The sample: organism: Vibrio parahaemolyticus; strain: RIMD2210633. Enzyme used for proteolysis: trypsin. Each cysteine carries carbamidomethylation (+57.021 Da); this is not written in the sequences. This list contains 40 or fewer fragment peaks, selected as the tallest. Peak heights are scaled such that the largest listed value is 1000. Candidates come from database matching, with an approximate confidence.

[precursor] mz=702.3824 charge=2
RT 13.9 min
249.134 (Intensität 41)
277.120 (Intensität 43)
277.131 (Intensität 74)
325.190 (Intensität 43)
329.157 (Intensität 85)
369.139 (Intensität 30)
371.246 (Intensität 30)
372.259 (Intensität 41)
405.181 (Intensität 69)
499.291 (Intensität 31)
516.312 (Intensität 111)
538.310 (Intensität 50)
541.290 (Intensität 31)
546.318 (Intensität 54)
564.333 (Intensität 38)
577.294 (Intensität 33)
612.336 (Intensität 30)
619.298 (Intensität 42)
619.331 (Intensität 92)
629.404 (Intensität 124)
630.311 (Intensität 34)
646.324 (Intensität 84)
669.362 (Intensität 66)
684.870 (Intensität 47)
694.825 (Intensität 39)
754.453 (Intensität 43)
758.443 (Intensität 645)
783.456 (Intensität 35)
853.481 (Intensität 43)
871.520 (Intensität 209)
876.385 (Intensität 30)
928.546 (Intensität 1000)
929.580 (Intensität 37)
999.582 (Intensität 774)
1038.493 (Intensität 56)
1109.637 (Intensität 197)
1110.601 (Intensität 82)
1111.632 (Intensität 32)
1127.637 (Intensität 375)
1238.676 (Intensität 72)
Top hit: FEQAGIEIQQIK (0.99)
Chemical formula: C63H102N16O20 | Theoretical neutral mass: 1402.7456 Da | Error: +3.3 ppm | Explained intensity: 77% | Bonds covered: 7 of 11 | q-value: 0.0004 | Neutral mass: 1402.750 Da | Order not shown by the fragments: F1-E2, Q9-K12
Assignments: 277.12 b2 | 405.18 b3 | 499.29 y4-NH3 | 516.31 y4 | 564.33 y10^2 | 629.40 y5 | 646.32 b6 | 758.44 y6 | 871.52 y7 | 928.55 y8 | 999.58 y9 | 1109.64 y10-H2O | 1110.60 y10-NH3 | 1127.64 y10 | 1238.68 y11-H2O